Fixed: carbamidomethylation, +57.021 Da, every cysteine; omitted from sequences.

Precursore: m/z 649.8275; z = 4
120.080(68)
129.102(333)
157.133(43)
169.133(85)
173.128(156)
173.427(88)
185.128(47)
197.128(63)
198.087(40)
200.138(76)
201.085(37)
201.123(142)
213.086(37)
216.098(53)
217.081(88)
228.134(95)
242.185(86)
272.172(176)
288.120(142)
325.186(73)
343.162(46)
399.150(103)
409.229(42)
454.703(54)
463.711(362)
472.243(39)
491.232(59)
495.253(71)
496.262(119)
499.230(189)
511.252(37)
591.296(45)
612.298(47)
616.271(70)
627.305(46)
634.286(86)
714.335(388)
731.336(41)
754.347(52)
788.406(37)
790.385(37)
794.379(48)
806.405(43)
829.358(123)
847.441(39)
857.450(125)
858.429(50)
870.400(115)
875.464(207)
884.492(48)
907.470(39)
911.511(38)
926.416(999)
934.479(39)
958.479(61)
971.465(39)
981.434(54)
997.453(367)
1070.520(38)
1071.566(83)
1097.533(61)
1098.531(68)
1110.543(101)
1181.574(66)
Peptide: LKPSASFGSPVQSEALAPDSMSHPR
Reliability: very strong
Mods: none; Elemental formula: C112H178N32O37S; Error: +2.2 ppm; Matched intensity: 69%; Backbone bonds with an ion: 12 of 24; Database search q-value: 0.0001; From protein: Bridge-like lipid transfer protein family member 3A (BLTP3A, Q6BDS2); Protein positions: 750-774; Order not shown by the fragments: L1-K2, P3-S9, P10-E14, P24-R25
Fragment matches:
926.416: y8
714.335: y6
997.453: y9
463.711: y8++
875.464: b9
499.230: y9++
272.172: y2
288.120: int(SEA)
857.450: b9-H2O
829.358: y7
496.262: y4
1110.543: y10
228.134: int(VQ)
217.081: int(SE)
242.185: b2
169.133: int(PV-CO)
200.138: int(VQ-CO)
325.186: int(PVQ)
120.080: F immonium
1181.574: y11
197.128: int(PV)
454.703: y8-H2O++
216.098: int(QS)
754.347: y14-H2O++
858.429: b9-NH3
612.298: int(PVQSEA)
185.128: int(AL)
343.162: int(PSAS)
627.305: y5
591.296: y11++
157.133: int(AL-CO)
409.229: y3
198.087: int(QS-H2O)
213.086: int(PD)
201.085: int(EA)

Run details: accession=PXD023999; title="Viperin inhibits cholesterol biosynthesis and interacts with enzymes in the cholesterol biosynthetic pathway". The sample was sourced from Homo sapiens. Recorded for this sample: strain: HEK293T; material: cells; genotype: 3x-FLAG-viperin overexpression; treatment: anti-FLAG pull-down; extract: anti-FLAG immunoprecipitation. Proteolysis was carried out with trypsin. Fragmentation: HCD; instrument: Orbitrap Fusion.